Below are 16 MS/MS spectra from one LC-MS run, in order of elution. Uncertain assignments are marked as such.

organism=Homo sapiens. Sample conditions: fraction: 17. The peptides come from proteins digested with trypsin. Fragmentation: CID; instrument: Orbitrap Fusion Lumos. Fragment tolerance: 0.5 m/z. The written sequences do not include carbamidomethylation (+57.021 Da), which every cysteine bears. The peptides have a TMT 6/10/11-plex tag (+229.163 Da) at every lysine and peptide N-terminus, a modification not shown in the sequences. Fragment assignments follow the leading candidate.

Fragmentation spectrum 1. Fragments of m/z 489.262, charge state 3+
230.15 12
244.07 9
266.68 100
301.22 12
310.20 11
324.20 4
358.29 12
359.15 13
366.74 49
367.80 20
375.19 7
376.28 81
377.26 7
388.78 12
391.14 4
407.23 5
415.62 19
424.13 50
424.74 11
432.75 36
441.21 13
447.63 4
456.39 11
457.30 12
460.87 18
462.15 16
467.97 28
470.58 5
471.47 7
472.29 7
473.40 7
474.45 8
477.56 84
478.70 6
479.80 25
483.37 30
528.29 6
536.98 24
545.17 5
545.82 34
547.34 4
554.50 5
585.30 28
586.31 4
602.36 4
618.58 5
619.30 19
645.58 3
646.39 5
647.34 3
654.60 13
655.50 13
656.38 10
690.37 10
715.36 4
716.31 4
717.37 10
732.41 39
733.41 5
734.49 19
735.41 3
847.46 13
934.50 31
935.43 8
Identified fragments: {"376.28": "y1", "619.30": "y3", "310.20": "y3^2+", "734.49": "y4", "441.21": "y5^2+", "457.30": "b2", "585.30": "b3", "732.41": "b4", "366.74": "b4^2+", "847.46": "b5", "424.13": "b5^2+", "545.82": "b7^2+", "602.36": "y3-17", "717.37": "y4-17", "715.36": "b4-17", "536.98": "b7-18^2+", "483.37": "parent-18^3+", "377.26": "y1 iso1", "586.31": "b3 iso1", "733.41": "b4 iso1", "735.41": "y4 iso1"}
Assignment: LNQM[+15.9949]DQDK
Posterior probability: 0.98
Molecular formula: C55[13C]8H106N14[15N]2O21S
Backbone bonds with an ion: 5 of 7

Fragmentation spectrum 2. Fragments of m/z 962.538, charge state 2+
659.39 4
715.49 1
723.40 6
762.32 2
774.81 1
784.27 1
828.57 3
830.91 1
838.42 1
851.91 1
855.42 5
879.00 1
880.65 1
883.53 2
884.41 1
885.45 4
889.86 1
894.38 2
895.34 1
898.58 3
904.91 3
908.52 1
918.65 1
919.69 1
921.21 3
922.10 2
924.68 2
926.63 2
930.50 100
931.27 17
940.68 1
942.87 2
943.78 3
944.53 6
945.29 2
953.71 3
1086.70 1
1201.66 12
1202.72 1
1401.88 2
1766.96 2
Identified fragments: {"723.40": "y4", "828.57": "b3", "1086.70": "b5", "1201.66": "b6", "953.71": "parent-18^2+", "1202.72": "b6 iso1"}
Assignment: QKLEEDAEM[+15.9949]K
Posterior probability: 0.90
Molecular formula: C74[13C]12H145N16[15N]3O27S
Backbone bonds with an ion: 3 of 9

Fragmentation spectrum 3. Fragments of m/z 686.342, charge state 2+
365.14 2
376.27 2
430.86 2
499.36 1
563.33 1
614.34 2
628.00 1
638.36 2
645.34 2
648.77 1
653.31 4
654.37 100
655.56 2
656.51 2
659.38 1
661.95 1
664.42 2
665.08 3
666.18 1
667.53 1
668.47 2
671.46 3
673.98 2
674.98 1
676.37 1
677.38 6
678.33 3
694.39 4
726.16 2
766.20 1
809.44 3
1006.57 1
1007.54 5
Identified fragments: {"694.39": "y6", "809.44": "y7"}
Assignment: AM[+15.9949]DDYSVIGR
Posterior probability: 0.60
Next best: something unlisted 0.40

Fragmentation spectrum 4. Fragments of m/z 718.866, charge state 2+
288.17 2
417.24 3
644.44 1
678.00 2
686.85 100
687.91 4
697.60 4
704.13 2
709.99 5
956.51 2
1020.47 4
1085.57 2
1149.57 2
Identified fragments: {"288.17": "y2", "417.24": "y3", "1020.47": "b7", "1149.57": "b8", "709.99": "parent-18^2+"}
Assignment: DLTQM[+15.9949]ADELR
Posterior probability: 0.60
Next best: SIEEAM[+15.9949]NEIR 0.20; something unlisted 0.20
Different peptides fit this precursor.

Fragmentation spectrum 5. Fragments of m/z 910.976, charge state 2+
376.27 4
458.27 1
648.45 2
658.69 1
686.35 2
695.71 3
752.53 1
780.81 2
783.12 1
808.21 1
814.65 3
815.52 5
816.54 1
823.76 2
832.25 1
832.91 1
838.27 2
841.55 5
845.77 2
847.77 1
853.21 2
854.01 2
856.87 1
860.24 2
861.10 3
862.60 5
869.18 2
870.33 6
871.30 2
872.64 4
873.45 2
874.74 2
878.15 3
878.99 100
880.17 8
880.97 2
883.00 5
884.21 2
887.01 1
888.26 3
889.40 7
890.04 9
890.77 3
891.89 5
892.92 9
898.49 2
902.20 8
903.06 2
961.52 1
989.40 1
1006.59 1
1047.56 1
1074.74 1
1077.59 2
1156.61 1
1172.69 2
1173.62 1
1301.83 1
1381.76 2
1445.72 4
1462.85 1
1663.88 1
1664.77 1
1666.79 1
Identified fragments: {"376.27": "y1", "686.35": "b5", "815.52": "b6", "1445.72": "b12", "898.49": "b7-18", "902.20": "parent-18^2+", "816.54": "b6 iso1"}
Assignment: VGNGEETPM[+15.9949]IGDK
Posterior probability: 0.90
Molecular formula: C71[13C]8H131N17[15N]2O27S
Backbone bonds with an ion: 3 of 12

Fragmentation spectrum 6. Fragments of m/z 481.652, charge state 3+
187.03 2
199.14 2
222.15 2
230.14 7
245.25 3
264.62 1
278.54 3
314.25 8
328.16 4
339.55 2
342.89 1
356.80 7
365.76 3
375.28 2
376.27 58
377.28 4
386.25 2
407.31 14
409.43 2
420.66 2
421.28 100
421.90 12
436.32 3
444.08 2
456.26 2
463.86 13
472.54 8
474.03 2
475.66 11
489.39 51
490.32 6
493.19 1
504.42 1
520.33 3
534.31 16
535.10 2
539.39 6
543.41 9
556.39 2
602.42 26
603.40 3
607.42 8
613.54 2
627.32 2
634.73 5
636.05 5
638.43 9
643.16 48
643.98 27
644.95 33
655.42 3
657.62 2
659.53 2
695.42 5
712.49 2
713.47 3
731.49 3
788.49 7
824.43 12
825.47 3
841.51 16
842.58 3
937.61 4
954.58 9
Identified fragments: {"376.27": "y1", "489.39": "y2", "245.25": "y2^2+", "602.42": "y3", "731.49": "y4", "556.39": "b3", "712.49": "b5", "356.80": "b5^2+", "841.51": "b6", "421.28": "b6^2+", "954.58": "b7", "534.31": "b8^2+", "713.47": "y4-18", "539.39": "b3-17", "695.42": "b5-17", "824.43": "b6-17", "475.66": "parent-18^3+", "377.28": "y1 iso1", "490.32": "y2 iso1", "603.40": "y3 iso1", "825.47": "b6-17 iso1", "842.58": "b6 iso1"}
Assignment: LGRGVELIK
Posterior probability: 0.98
Molecular formula: C60[13C]8H121N15[15N]2O16
Backbone bonds with an ion: 5 of 8

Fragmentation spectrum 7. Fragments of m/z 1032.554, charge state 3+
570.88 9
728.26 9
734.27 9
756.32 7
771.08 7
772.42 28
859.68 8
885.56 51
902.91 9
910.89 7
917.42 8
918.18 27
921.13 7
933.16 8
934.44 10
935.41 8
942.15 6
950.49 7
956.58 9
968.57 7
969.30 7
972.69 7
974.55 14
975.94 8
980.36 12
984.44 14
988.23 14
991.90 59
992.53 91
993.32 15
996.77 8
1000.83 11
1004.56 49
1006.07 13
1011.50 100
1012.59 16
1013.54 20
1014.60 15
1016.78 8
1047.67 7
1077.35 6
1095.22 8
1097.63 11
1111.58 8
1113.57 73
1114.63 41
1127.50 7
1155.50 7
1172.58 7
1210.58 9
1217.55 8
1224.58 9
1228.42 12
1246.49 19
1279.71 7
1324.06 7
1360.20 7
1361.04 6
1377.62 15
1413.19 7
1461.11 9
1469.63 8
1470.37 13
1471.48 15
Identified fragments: {"917.42": "y8", "1113.57": "y10", "1228.42": "y11", "885.56": "y17^2+", "1246.49": "y23^2+", "1377.62": "y25^2+", "734.27": "b4", "984.44": "b6", "570.88": "b7^2+", "728.26": "b10^2+", "934.44": "b15^2+", "991.90": "b16^2+", "1461.11": "b25^2+", "974.55": "b25^3+", "969.30": "y19-18^2+", "1172.58": "y22-18^2+", "1210.58": "b20^2+ or y11-18", "1114.63": "y10 iso1"}
Assignment: LYVELHRGEELGGGQDPVQLLSGFPR
Posterior probability: 0.99
Molecular formula: C136[13C]4H220N37[15N]O41
Backbone bonds with an ion: 11 of 25

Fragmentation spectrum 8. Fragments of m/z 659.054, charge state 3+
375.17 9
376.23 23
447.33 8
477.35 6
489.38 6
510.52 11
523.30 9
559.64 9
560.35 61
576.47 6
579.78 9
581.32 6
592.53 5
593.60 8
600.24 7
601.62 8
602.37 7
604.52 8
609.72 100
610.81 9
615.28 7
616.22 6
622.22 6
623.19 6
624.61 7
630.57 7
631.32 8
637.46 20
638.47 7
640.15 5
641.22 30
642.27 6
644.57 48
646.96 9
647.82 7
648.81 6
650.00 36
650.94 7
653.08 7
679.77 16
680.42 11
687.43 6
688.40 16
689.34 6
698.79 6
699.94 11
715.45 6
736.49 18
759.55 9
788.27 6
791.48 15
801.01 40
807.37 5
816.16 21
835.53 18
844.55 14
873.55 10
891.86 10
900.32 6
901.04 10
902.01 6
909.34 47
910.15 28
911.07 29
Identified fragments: {"375.17": "y3", "759.55": "y11^2+", "816.16": "y12^2+", "523.30": "b5^2+", "579.78": "b6^2+", "679.77": "b8^2+", "736.49": "b9^2+", "801.01": "b10^2+", "844.55": "b11^2+", "901.04": "b12^2+", "835.53": "b11-18^2+", "644.57": "y9^2+ or b7^2+", "688.40": "y6 or b4"}
Assignment: DLTEKLEALESLR
Posterior probability: 0.99
Molecular formula: C81[13C]8H153N19[15N]2O28
Backbone bonds with an ion: 9 of 12

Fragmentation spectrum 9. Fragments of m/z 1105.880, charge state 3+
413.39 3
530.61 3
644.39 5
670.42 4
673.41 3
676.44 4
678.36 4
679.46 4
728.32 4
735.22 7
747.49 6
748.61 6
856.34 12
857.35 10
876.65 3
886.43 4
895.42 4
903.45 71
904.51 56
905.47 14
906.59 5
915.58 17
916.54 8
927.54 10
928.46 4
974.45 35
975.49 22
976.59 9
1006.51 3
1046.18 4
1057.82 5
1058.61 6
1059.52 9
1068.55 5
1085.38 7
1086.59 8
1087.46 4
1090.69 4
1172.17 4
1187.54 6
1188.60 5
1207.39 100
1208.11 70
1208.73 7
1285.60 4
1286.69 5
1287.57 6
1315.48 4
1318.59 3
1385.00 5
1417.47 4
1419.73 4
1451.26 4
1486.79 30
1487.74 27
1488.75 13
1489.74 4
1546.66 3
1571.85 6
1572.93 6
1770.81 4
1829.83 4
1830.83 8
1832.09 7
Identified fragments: {"903.45": "y9", "974.45": "y10", "1546.66": "y15", "1829.83": "y18", "915.58": "y18^2+", "1285.60": "y25^2+", "676.44": "b4", "747.49": "b5", "1058.61": "b8", "1187.54": "b9", "1286.69": "b10", "1486.79": "b12", "1207.39": "b21^2+", "644.39": "y6-18", "886.43": "y9-17", "1006.51": "y20-18^2+", "876.65": "b15-18^2+", "975.49": "y10 iso1", "1188.60": "b9 iso1", "1487.74": "b12 iso1"}
Assignment: AEVM[+15.9949]APDVEVSLPSVETDVQAPGSMLDGAR
Posterior probability: 0.90
Molecular formula: C137[13C]4H232N35[15N]O51S2
Backbone bonds with an ion: 9 of 29

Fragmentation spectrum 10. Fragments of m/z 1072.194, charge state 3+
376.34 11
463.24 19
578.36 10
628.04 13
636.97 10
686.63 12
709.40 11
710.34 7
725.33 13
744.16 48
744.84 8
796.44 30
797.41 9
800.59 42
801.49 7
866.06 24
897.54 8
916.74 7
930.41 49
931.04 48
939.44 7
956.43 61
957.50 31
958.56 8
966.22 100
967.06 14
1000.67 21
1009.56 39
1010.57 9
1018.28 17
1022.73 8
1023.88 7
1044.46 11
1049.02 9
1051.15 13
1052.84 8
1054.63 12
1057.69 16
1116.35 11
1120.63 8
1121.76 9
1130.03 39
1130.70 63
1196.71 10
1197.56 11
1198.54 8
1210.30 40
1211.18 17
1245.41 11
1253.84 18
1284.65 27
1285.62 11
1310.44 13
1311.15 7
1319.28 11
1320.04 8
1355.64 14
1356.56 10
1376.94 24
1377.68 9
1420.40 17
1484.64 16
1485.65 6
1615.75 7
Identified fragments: {"376.34": "y1", "463.24": "y2", "578.36": "y3", "709.40": "y4", "796.44": "y5", "956.43": "y6", "1197.56": "y8", "1284.65": "y9", "1355.64": "y10", "1484.64": "y11", "1615.75": "y12", "725.33": "b5", "636.97": "b10^2+", "686.63": "b11^2+", "744.16": "b12^2+", "800.59": "b13^2+", "866.06": "b14^2+", "930.41": "b15^2+", "966.22": "b16^2+", "1009.56": "b17^2+", "1130.03": "b19^2+", "1210.30": "b20^2+", "1253.84": "b21^2+", "1319.28": "b22^2+", "1376.94": "b23^2+", "1420.40": "b24^2+", "939.44": "y6-17", "1049.02": "y17-18^2+", "1000.67": "b17-18^2+", "797.41": "y5 iso1", "957.50": "y6 iso1", "1198.54": "y8 iso1", "1285.62": "y9 iso1", "1356.56": "y10 iso1", "1485.65": "y11 iso1"}
Assignment: VTASHPFMTAVDLMEASQLCSMDSK
Posterior probability: 0.99
Molecular formula: C131[13C]8H226N32[15N]2O44S4
Backbone bonds with an ion: 15 of 24

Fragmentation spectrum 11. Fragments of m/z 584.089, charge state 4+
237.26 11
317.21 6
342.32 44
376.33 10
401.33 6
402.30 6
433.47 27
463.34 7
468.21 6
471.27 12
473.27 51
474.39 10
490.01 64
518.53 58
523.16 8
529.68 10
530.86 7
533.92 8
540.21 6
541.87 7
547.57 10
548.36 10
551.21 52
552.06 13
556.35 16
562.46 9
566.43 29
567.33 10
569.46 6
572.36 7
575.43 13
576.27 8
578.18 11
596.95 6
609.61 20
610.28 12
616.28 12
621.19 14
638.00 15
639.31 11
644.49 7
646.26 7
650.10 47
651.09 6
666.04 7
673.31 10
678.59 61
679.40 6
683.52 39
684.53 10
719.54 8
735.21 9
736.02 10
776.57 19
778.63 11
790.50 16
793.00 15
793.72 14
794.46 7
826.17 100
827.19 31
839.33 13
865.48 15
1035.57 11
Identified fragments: {"376.33": "y1", "473.27": "y2", "237.26": "y2^2+", "683.52": "y4", "342.32": "y4^2+", "650.10": "y10^2+", "678.59": "y11^2+", "735.21": "y12^2+", "865.48": "b5", "1035.57": "b7", "638.00": "b10^2+", "719.54": "b11^2+", "776.57": "b12^2+", "826.17": "b13^2+", "569.46": "y3-17", "490.01": "b6^2+ or b2", "474.39": "y2 iso1", "684.53": "y4 iso1"}
Assignment: LFEM[+15.9949]VLGPAAYNVPLPK
Posterior probability: 0.90
Molecular formula: C105[13C]8H179N21[15N]2O27S
Backbone bonds with an ion: 9 of 16

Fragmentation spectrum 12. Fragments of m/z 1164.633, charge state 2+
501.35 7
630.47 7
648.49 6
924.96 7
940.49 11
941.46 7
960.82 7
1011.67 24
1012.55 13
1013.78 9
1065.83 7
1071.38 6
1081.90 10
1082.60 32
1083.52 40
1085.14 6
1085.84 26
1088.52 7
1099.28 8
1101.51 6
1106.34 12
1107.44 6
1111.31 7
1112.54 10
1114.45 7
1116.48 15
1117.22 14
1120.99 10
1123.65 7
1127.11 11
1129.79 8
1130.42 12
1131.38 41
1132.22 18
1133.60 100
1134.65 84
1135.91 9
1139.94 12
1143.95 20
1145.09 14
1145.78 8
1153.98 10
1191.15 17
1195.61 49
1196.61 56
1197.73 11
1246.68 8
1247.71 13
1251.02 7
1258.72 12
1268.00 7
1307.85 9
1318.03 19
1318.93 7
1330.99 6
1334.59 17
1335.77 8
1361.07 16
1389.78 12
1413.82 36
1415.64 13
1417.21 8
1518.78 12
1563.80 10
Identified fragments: {"1133.60": "y8", "1246.68": "y9", "501.35": "b3", "648.49": "b4", "940.49": "b6", "1011.67": "b7", "1082.60": "b8", "1195.61": "b9", "941.46": "b6 iso1", "1012.55": "b7 iso1", "1134.65": "y8 iso1"}
Assignment: LASFYEAAIPEMESAIK
Posterior probability: 0.90
Molecular formula: C101[13C]8H172N20[15N]2O31S
Backbone bonds with an ion: 6 of 16

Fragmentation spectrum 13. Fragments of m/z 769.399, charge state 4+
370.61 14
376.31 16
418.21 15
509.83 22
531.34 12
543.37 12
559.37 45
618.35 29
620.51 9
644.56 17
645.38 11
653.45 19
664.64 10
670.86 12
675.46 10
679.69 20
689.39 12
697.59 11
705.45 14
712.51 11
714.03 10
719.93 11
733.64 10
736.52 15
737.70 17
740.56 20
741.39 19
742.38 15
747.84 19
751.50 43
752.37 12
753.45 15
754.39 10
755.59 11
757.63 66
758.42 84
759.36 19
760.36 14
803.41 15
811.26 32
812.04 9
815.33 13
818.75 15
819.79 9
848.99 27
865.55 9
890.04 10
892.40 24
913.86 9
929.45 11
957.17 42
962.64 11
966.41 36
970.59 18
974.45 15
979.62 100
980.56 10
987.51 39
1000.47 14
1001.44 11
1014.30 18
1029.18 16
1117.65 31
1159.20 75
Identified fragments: {"418.21": "y3", "531.34": "y4", "618.35": "y5", "689.39": "y6", "803.41": "y7", "966.41": "y8", "979.62": "y17^2+", "1029.18": "y18^2+", "1159.20": "y20^2+", "543.37": "b3", "758.42": "b5", "1117.65": "b8", "559.37": "b8^2+", "1000.47": "b7-18", "759.36": "b5 iso1", "1001.44": "b7-18 iso1"}
Assignment: LISSQPYVPVEFADFSVYNASLENR
Posterior probability: 0.90
Molecular formula: C138[13C]4H213N32[15N]O43
Backbone bonds with an ion: 10 of 24

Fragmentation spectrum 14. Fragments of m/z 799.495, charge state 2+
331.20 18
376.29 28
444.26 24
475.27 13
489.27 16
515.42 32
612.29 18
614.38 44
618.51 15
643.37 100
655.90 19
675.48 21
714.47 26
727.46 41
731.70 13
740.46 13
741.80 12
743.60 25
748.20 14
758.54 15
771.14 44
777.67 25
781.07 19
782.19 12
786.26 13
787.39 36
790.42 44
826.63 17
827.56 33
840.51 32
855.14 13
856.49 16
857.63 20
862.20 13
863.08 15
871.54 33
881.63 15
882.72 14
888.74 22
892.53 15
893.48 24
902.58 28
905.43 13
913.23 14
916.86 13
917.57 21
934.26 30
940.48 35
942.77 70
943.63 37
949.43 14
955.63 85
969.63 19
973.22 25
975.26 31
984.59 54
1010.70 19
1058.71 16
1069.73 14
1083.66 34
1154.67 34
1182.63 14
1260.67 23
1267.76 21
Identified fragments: {"643.37": "y5", "758.54": "y6", "871.54": "y7", "984.59": "y8", "1083.66": "y9", "1154.67": "y10", "1267.76": "y11", "331.20": "b1", "444.26": "b2", "515.42": "b3", "614.38": "b4", "727.46": "b5", "840.51": "b6", "955.63": "b7", "1069.73": "b8", "1182.63": "b9", "790.42": "parent-18^2+"}
Assignment: TLAVLLDNILQR
Posterior probability: 0.99
Molecular formula: C69[13C]4H129N18[15N]O20
Backbone bonds with an ion: 9 of 11

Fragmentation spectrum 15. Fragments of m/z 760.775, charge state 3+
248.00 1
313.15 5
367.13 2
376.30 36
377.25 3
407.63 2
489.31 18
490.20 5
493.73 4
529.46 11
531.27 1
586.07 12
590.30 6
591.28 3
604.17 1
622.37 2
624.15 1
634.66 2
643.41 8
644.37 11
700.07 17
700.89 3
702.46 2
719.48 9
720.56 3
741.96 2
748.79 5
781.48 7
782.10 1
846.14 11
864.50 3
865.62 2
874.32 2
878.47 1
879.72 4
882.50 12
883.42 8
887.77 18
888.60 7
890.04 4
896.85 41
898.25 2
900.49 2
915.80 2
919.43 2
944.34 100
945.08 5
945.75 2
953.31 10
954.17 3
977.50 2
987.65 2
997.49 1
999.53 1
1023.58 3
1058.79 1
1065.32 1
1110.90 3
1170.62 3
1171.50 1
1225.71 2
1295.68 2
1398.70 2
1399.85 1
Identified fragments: {"376.30": "y1", "489.31": "y2", "590.30": "y3", "719.48": "y4", "882.50": "y5", "531.27": "b3", "644.37": "b4", "493.73": "b8^2+", "529.46": "b9^2+", "1170.62": "b10", "586.07": "b10^2+", "643.41": "b11^2+", "1398.70": "b12", "700.07": "b12^2+", "781.48": "b13^2+", "846.14": "b14^2+", "896.85": "b15^2+", "953.31": "b16^2+", "864.50": "y5-18", "887.77": "b15-18^2+", "944.34": "b16-18^2+", "377.25": "y1 iso1", "490.20": "y2 iso1", "720.56": "y4 iso1", "865.62": "y5-18 iso1", "883.42": "y5 iso1", "1171.50": "b10 iso1", "1399.85": "b12 iso1"}
Assignment: SDVLLGTAALDIYETLK
Posterior probability: 0.99
Molecular formula: C98[13C]8H176N20[15N]2O32
Backbone bonds with an ion: 11 of 16

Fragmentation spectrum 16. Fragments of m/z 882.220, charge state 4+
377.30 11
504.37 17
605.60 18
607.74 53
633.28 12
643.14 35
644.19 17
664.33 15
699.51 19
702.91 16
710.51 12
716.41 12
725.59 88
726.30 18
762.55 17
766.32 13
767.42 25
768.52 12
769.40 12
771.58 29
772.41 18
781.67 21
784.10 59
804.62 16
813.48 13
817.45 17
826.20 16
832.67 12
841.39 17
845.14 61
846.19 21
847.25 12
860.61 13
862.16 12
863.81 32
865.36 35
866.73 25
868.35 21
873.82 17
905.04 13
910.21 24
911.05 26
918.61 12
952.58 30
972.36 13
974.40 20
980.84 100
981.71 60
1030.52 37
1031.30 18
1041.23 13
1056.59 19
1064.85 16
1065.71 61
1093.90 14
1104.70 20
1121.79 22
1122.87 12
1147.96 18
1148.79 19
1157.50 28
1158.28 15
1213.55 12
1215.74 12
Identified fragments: {"504.37": "y2", "1213.55": "y8", "643.14": "y9^2+", "699.51": "y10^2+", "845.14": "y12^2+", "980.84": "y15^2+", "1030.52": "y16^2+", "784.10": "b12^2+", "1121.79": "b18^2+", "841.39": "b6-18"}
Assignment: ELDQGSLCTSFVGTLQYLAPELLEQQK
Posterior probability: 0.90
Molecular formula: C151[13C]8H255N35[15N]2O50S
Backbone bonds with an ion: 7 of 26